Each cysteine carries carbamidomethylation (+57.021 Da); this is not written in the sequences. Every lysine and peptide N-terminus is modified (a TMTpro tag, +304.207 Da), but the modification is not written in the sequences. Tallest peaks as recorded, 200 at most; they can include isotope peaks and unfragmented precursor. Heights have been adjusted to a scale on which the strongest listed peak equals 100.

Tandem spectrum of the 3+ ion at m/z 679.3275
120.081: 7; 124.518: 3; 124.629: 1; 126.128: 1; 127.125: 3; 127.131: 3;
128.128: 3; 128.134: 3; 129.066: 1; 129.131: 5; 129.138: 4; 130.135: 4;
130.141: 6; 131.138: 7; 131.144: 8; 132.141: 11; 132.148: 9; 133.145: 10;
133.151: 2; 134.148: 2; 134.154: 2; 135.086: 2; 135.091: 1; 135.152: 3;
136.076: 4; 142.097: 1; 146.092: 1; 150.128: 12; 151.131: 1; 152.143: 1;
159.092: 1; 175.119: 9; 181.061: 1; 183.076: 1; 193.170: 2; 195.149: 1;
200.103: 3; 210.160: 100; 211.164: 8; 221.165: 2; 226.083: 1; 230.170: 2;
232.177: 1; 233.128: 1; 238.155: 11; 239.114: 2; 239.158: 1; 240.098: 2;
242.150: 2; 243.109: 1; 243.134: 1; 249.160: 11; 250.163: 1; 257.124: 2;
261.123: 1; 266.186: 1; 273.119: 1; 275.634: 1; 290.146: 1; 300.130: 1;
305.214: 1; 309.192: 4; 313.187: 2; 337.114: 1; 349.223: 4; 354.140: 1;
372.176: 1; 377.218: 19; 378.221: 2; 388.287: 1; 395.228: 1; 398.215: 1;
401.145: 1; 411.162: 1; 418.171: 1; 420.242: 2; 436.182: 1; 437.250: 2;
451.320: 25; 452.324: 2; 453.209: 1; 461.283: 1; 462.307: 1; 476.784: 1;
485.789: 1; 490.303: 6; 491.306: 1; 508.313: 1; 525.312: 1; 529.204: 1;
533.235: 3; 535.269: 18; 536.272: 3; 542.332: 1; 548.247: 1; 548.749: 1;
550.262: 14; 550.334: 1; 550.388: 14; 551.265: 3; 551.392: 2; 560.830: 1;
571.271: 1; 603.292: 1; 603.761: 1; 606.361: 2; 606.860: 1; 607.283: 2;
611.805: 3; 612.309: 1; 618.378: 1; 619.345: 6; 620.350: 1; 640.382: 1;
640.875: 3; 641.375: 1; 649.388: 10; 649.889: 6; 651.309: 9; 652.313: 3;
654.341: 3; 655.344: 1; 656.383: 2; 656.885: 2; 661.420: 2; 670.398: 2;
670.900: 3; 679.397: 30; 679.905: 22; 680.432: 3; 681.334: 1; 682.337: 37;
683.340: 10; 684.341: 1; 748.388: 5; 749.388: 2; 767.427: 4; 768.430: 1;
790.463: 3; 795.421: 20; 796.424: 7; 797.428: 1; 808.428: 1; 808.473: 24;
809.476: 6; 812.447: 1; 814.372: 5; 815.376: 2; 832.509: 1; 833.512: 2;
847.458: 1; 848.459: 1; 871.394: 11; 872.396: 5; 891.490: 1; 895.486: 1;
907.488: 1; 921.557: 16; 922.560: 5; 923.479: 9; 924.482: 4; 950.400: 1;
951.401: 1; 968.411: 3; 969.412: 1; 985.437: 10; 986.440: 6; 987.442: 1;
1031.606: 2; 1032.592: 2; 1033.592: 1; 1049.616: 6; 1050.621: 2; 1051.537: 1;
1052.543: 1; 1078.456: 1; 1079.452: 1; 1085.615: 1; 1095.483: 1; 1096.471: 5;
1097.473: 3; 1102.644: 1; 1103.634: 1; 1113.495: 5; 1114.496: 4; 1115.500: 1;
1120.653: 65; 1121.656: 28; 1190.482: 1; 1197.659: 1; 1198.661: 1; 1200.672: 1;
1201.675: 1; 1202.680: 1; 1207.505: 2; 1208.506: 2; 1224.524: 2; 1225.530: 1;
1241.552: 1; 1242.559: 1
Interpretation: DDFLQQNGYTPYDR, very high, 99%
Modified residues: only the fixed ones
Theoretical neutral mass: 2034.9608 Da
Share of listed intensity explained: 37%
Protein match: V-type proton ATPase catalytic subunit A (Atp6v1a, P50516)
Protein's organism: Mus musculus
Fragment annotation:
m/z 175.119: y1
m/z 290.146: y2
m/z 453.209: y3
m/z 550.262: y4
m/z 275.634: y4++
m/z 651.309: y5
m/z 814.372: y6
m/z 871.394: y7
m/z 985.437: y8
m/z 1113.495: y9
m/z 1241.552: y10
m/z 420.242: b1
m/z 535.269: b2
m/z 682.337: b3
m/z 795.421: b4
m/z 923.479: b5
m/z 1051.537: b6
m/z 273.119: y2-NH3
m/z 436.182: y3-NH3
m/z 533.235: y4-NH3
m/z 968.411: y8-NH3
m/z 1095.483: y9-H2O
m/z 1096.471: y9-NH3
m/z 548.247: y9-H2O++
m/z 1224.524: y10-NH3
m/z 654.341: a3
m/z 767.427: a4
m/z 895.486: a5
m/z 300.130: QNG internal
m/z 120.081: immonium F
m/z 136.076: immonium Y
m/z 305.214: tag ion
m/z 126.128: tag reporter
m/z 127.125: tag reporter
m/z 127.131: tag reporter
m/z 128.128: tag reporter
m/z 128.134: tag reporter
m/z 129.131: tag reporter
m/z 129.138: tag reporter
m/z 130.135: tag reporter
m/z 130.141: tag reporter
m/z 131.138: tag reporter
m/z 131.144: tag reporter
m/z 132.141: tag reporter
m/z 132.148: tag reporter
m/z 133.145: tag reporter
m/z 133.151: tag reporter
m/z 134.148: tag reporter
m/z 134.154: tag reporter
m/z 135.152: tag reporter
m/z 536.272: b2 13C
m/z 548.749: y9-H2O++ 13C
m/z 551.265: y4 13C
m/z 652.313: y5 13C
m/z 655.344: a3 13C
m/z 683.340: b3 13C
m/z 684.341: b3 13C2
m/z 768.430: a4 13C
m/z 796.424: b4 13C
m/z 797.428: b4 13C2
m/z 815.376: y6 13C
m/z 872.396: y7 13C
m/z 924.482: b5 13C
m/z 969.412: y8-NH3 13C
m/z 986.440: y8 13C
m/z 987.442: y8 13C2
m/z 1052.543: b6 13C
m/z 1097.473: y9-NH3 13C
m/z 1114.496: y9 13C
m/z 1115.500: y9 13C2
m/z 1225.530: y10-NH3 13C
m/z 1242.559: y10 13C

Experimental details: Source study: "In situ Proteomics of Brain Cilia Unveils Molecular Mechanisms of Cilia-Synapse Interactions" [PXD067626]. Sample species: Mus musculus. Sample conditions: extract: streptavidin-enriched biotinylated proteins; fraction: fraction 4. Enzymatic digestion was performed using trypsin. Frag. method: HCD.